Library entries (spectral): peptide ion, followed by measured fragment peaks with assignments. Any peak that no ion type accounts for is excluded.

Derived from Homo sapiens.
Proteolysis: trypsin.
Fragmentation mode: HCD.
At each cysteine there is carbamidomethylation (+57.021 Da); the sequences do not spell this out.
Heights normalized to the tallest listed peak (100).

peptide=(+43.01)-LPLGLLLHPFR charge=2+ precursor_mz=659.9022
120.081 4 imm F
129.102 9 a1+
157.097 5 b1+
175.118 12 y1+
183.149 43 int(PL-CO)
211.144 26 int(PL)
254.149 17 b2+
268.165 35 int(PLG)
284.196 10 int(LGL)
381.248 30 int(PLGL)
402.211 6 y3-NH3+
419.238 65 y3+
424.254 13 b4+
476.788 19 y8++
494.332 22 int(PLGLL)
533.331 13 y9++
537.337 7 b5+
556.297 61 y4+
581.856 93 y10++
607.416 16 int(PLGLLL)
651.387 5 p-NH3++
669.380 57 y5+
782.464 59 y6+
895.549 18 y7+
935.542 3 y8-NH3+
952.568 100 y8+
1065.653 39 y9+
1162.707 14 y10+
Match confidence: confident